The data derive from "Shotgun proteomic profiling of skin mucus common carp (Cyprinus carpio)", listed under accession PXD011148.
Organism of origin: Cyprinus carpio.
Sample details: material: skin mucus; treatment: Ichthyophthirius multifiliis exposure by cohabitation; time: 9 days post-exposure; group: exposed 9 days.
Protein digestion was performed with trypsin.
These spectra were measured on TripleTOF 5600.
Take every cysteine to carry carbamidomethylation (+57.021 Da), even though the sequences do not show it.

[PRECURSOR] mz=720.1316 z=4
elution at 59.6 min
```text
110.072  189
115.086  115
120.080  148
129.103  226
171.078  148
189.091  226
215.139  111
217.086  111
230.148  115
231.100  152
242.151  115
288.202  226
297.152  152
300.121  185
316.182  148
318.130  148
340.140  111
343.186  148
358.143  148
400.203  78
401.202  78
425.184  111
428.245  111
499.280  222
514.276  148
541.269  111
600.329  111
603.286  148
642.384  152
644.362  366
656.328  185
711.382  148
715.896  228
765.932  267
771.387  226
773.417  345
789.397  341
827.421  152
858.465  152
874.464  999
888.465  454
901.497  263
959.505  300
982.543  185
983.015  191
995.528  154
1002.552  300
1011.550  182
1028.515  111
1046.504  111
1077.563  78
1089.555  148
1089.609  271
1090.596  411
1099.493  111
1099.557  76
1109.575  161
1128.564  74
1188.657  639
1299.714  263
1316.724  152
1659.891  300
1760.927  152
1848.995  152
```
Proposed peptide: SETLTKEVAASTETLQVSKTEINELR
P(correct): 99%
Modifications: none
Monoisotopic mass: 2876.4979 Da
Matched intensity: 45%
Precursor neutral mass: 2876.497 Da
Residues the ladder does not order: S1-T3, L4-K6, A10-S11, T14-L15, V17-S18, E21-E24, L25-R26
Fragment ions: int TL = 215.14, int TK = 230.15, int LQ = 242.15, y2 = 288.20, b3-H2O = 300.12, b3 = 318.13, y13 2+ = 765.93, b7-H2O = 771.39, y6 = 773.42, b7 = 789.40, y7 = 874.46, b8 = 888.47, b9 = 959.51, y18 2+ = 995.53, y8 = 1002.55, b11-H2O = 1099.56, y20 2+ = 1109.58, y10 = 1188.66, y11 = 1316.72, y14 = 1659.89, y15 = 1760.93